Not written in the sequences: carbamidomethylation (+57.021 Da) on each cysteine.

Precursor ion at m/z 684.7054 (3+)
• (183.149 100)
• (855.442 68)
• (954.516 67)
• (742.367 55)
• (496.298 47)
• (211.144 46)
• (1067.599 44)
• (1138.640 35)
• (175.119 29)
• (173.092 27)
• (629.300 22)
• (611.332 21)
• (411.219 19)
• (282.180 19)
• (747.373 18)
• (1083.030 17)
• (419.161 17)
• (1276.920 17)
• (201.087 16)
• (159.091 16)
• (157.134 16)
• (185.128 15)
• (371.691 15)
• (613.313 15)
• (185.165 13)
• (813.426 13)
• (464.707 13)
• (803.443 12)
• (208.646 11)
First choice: ATPIAEAM[Oxidation]LALVLMDHALR, probability 0.99
Chemical formula: C90H154N24O26S2 | Monoisotopic mass: 2051.0908 Da | Precursor mass error: +1.8 ppm | Bond coverage: 9 of 18 | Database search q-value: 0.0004 | Protein match: Chorismate synthase (aroC, Q1LPA2) | Residues the ladder does not order: A1-T2, P3-L9, H16-L18
Peak annotations: int. IA-CO 157.134 | b2 173.092 | y1 175.119 | int. PI-CO 183.149 | int. IA 185.128 | int. AE 201.087 | int. PI 211.144 | int. PIA 282.180 | y6++ 371.691 | int. AEAM[Oxidation] 419.161 | y4 496.298 | y5 611.332 | int. PIAEAM[Oxidation] 629.300 | y6 742.367 | y7 855.442 | y8 954.516 | y9 1067.599 | y10 1138.640

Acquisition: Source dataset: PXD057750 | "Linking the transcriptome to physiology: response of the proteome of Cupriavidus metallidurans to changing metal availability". The sample under study is from Cupriavidus metallidurans CH34. Sample conditions: medium: Tris-buffered mineral salt medium with sodium gluconate. The peptides result from digestion with trypsin. For these measurements the instrument was Orbitrap Exploris 480 and fragmentation was done by HCD.